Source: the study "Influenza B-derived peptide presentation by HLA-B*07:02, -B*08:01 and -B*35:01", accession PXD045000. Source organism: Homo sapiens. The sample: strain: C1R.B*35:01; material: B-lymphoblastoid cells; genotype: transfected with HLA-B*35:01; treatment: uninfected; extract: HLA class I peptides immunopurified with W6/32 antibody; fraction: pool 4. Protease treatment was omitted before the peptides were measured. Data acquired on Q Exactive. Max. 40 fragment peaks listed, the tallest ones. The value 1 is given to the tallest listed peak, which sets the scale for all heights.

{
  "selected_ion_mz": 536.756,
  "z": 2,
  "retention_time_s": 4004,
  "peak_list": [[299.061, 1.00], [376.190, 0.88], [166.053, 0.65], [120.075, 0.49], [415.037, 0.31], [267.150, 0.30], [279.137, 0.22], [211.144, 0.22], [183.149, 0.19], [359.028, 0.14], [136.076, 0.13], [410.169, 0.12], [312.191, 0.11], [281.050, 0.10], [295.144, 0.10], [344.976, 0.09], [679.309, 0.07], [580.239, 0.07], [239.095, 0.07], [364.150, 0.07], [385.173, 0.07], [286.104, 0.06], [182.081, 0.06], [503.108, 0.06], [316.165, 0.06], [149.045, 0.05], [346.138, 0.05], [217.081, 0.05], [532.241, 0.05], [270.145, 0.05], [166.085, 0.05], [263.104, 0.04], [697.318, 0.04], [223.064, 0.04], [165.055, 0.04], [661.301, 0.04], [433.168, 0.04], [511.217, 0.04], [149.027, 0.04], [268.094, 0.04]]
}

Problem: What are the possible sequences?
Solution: FFDTSVPLM[+15.9949] (high, 99%)

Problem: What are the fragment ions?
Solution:
  166.053 y(1)+
  279.137 y(2)+
  376.190 y(3)+
  295.144 b(2)+
  410.169 b(3)+
  511.217 b(4)+
  697.318 b(6)+
  312.191 y(3)-CH4SO+
  580.239 b(5)-H2O+
  679.309 b(6)-H2O+
  267.150 a(2)+
  346.138 int(FDT-H2O)
  364.150 int(FDT)

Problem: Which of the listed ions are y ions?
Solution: y1, y2 and y3.

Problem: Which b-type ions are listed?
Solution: b2, b3, b4 and b6.

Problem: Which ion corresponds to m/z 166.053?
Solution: m/z 166.053 represents y(1)+, namely the last residue (M), charge 1+.